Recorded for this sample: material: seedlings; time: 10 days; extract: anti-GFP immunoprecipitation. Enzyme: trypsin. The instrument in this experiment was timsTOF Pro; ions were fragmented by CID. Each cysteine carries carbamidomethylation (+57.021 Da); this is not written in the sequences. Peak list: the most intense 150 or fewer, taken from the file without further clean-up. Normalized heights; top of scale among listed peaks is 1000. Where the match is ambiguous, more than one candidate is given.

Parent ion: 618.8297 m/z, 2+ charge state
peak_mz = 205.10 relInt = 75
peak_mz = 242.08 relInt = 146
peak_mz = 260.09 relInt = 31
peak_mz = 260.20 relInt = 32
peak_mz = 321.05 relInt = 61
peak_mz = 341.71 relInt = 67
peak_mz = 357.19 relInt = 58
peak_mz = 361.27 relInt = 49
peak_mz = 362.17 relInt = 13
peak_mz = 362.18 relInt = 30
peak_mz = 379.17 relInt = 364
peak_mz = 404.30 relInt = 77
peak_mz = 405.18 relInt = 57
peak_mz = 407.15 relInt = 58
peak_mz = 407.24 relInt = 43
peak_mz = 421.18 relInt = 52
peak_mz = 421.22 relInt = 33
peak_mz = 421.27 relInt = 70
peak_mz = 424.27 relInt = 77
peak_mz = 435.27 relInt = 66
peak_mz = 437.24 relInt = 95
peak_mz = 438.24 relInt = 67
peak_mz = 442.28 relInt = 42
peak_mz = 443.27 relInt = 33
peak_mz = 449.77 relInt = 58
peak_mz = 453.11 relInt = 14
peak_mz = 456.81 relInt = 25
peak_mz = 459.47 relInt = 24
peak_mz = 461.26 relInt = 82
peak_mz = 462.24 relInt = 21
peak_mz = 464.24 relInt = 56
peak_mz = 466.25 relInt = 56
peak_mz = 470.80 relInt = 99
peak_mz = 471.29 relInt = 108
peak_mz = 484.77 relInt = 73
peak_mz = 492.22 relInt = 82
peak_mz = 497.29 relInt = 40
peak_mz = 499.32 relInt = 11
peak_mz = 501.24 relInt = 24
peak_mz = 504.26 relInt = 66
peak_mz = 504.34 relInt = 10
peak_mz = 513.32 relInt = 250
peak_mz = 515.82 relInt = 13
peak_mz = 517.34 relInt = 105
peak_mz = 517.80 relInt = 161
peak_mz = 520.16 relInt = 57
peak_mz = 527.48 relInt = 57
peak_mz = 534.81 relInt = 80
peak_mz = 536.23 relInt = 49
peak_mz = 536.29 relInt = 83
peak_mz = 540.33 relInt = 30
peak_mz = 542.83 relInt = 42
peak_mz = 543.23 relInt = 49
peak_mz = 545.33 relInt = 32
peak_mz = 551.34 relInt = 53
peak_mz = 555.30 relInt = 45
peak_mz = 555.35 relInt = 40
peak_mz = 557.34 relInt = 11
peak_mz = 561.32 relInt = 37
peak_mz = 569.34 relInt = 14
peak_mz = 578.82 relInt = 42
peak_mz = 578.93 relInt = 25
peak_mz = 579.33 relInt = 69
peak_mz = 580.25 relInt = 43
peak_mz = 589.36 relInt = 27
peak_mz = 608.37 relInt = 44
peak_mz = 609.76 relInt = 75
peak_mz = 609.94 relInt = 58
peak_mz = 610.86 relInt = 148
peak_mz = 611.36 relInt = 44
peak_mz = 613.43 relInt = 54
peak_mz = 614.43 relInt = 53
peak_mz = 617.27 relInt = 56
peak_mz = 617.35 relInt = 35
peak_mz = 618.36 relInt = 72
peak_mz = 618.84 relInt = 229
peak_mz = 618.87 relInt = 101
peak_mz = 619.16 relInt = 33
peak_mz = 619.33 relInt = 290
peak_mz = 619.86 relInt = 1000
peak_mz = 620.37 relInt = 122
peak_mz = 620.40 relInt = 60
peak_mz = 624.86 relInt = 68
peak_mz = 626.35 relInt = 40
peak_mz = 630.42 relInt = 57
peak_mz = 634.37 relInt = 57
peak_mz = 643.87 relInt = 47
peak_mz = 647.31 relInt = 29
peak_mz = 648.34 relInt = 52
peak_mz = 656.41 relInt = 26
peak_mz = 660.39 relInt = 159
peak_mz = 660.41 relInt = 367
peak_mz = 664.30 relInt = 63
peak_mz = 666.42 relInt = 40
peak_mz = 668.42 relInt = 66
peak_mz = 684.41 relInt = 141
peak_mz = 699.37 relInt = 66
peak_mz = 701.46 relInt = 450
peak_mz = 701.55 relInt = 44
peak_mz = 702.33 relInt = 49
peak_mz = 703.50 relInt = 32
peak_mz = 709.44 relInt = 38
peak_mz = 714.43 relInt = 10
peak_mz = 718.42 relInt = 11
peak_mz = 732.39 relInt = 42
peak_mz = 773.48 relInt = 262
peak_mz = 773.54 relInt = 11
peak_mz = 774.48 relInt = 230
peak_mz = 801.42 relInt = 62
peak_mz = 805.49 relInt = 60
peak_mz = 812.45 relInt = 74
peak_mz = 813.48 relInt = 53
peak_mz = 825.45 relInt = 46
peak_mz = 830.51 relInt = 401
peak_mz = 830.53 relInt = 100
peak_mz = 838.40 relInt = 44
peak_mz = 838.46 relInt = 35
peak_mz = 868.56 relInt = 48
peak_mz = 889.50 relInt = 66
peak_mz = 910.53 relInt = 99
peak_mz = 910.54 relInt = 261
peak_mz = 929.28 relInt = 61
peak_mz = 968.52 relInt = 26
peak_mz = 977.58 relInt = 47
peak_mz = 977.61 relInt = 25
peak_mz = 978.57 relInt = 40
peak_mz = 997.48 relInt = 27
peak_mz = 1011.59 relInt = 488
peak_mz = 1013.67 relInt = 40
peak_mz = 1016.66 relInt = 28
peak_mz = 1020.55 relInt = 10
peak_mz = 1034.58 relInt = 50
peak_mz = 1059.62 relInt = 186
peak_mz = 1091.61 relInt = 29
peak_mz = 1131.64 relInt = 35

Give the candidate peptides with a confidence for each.
DSGFEALEKLK - near certain

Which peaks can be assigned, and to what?
242.08 -> b3-H2O; 260.09 -> b3; 260.20 -> y2; 407.15 -> b4; 407.24 -> y7-NH3 2+; 499.32 -> y4-H2O; 517.34 -> y4; 517.80 -> y9 2+; 561.32 -> y10 2+; 618.84 -> precursor 2+; 619.33 -> precursor 2+ 13C; 630.42 -> y5; 701.46 -> y6; 702.33 -> b7-H2O; 813.48 -> y7-NH3; 830.51 -> y7; 977.58 -> y8; 1034.58 -> y9

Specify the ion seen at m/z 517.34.
m/z 517.34 is assigned as y4, that is, the last 4 residues (EKLK), charge 1+.

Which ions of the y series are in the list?
y2, y4, y5, y6, y7, y8, y9 and y10.